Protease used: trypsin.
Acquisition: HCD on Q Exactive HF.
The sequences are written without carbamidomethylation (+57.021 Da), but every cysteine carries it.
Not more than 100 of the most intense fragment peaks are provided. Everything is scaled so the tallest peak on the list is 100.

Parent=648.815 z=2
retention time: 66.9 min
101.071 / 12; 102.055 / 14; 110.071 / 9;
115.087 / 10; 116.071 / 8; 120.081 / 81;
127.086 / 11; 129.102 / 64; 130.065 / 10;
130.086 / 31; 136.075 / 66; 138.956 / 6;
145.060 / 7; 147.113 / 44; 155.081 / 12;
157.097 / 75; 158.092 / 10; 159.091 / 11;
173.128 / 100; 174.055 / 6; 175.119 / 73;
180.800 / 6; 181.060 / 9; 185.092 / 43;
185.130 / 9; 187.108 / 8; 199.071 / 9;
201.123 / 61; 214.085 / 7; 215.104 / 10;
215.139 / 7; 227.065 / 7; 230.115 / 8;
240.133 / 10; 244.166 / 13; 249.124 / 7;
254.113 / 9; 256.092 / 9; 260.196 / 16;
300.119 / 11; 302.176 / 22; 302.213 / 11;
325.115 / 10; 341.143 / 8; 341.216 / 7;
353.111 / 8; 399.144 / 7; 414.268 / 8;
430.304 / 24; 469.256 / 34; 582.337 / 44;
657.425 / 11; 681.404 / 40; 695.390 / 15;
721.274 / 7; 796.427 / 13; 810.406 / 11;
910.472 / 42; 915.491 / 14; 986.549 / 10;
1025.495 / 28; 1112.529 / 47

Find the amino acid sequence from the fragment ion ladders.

Given a precursor m/z of 648.815 and a charge of 2+, the neutral mass equals 1295.615 Da.

Starting from water plus a proton (19.018), the y series reads from the C-terminus:
y1 175.119: +156.101 = R
y3 469.256: +294.137 = tentatively F + F
y4 582.337: +113.081 = L/I
y5 681.404: +99.067 = V
y6 796.427: +115.023 = D
y7 910.472: +114.045 = N
y8 1025.495: +115.023 = D
y9 1112.529: +87.034 = S
The last y ion falls 184.09 short of MH+, which corresponds to a gap (could be P + S, in either order)

These singly charged ions give only part of the sequence: [gap 184.09]SDNDVL[gap 294.137]R. Each L may be isoleucine.

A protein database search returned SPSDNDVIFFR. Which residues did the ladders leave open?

SP weighs 184.085, for the gap of 184.09.
FF weighs 294.137, for the gap of 294.137.
The peptide's calculated mass is 1295.615 Da.

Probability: 0.99
Interpreted peaks:
120.081 imm. F
157.097 a2
158.092 y1-NH3
175.119 y1
185.092 b2
254.113 b3-H2O
300.119 int(PSD)
469.256 y3
582.337 y4
681.404 y5
796.427 y6
910.472 y7
1025.495 y8
1112.529 y9